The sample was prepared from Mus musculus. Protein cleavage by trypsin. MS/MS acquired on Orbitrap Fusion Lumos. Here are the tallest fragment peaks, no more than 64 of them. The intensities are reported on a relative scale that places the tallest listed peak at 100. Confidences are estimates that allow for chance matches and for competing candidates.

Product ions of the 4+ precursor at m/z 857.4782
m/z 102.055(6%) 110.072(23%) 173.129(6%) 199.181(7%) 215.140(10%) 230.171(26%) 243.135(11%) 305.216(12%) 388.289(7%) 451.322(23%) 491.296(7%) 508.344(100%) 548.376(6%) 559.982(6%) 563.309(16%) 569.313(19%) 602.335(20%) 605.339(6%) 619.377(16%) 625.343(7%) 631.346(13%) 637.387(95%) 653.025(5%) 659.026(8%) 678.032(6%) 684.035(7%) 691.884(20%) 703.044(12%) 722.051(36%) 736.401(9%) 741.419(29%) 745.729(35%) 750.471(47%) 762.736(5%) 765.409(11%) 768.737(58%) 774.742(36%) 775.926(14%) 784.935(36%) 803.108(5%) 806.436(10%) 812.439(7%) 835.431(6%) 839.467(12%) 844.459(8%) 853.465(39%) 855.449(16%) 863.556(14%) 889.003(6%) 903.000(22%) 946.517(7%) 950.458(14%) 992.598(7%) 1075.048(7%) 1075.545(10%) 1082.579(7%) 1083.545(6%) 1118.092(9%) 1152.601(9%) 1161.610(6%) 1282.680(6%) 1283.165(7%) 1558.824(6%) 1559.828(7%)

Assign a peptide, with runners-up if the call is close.
[+304.2071]-WNTEDK[+304.2071]VSHVSTGGGASLELLEGK[+304.2071], probability 0.99

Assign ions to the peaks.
{"y2": 508.34, "y3": 637.39, "y4": 750.47, "b9++": 853.47, "b17+++": 774.74, "b8++": 784.94, "b15+++": 722.05, "b16+++": 745.73, "b7++": 741.42, "y1": 451.32, "immonium H": 110.07, "b10++": 903.00, "b6++": 691.88, "b10+++": 602.34, "b9+++": 569.31, "b19+++": 855.45, "y3-H2O": 619.38, "y5": 863.56, "b8-H2O++": 775.93, "b5": 950.46, "b11+++": 631.35, "cleaved tag": 305.22, "b14+++": 703.04, "int(LE)": 243.14, "int(LE-CO)": 215.14, "b17-H2O++": 1152.60, "b16++": 1118.09, "b9-H2O++": 844.46, "b11++": 946.52, "b15++": 1082.58, "y6": 992.60, "b1": 491.30, "b13+++": 684.04, "b18+++": 812.44, "b2": 605.34, "immonium E": 102.06, "b17++": 1161.61, "b19++": 1282.68, "b4": 835.43}

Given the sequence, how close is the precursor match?
The mass error is +6.5 ppm, as the calculated m/z is 857.4726.

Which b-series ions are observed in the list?
b1, b2, b4, b5, b6, b7, b8, b9, b10, b11, b13, b14, b15, b16, b17, b18 and b19.

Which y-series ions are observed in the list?
y1, y2, y3, y4, y5 and y6.

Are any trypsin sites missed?
1 (after K6).